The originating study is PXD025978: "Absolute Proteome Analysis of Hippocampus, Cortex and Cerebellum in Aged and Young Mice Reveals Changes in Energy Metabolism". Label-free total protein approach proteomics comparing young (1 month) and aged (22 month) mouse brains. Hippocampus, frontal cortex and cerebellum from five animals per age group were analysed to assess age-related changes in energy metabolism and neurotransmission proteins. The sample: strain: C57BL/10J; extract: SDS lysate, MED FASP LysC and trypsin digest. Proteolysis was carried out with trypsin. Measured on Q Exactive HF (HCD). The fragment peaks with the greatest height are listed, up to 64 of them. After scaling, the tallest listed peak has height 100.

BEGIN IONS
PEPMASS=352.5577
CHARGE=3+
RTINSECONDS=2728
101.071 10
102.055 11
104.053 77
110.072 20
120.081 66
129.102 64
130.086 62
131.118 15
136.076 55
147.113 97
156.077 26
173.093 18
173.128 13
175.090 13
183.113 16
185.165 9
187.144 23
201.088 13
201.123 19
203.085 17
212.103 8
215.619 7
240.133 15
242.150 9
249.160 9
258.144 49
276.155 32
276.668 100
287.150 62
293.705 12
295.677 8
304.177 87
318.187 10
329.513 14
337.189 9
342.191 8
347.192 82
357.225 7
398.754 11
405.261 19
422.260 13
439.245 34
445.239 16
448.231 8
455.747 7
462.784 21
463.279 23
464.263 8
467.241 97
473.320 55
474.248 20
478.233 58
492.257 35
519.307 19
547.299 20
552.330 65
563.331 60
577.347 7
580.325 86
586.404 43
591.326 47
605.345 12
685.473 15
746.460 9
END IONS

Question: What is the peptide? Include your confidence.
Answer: LQEVIGRLK [99%]

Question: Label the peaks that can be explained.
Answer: Q immonium (101.071), E immonium (102.055), y(1)-H2O (129.102), y(1)-NH3 (130.086), y(1) (147.113), b(2) (242.150), y(5)++ (293.705), y(7)-H2O++ (398.754), y(8)-H2O++ (462.784), y(8)-NH3++ (463.279), y(4) (473.320), y(5) (586.404), y(6) (685.473)
Probable second peptide in the scan: FRYLMAEK, 3+, precursor 353.19. Ions: y(2) (276.155), b(2) (304.177), y(3) (347.192), b(3) (467.241), y(4) (478.233), b(4) (580.325)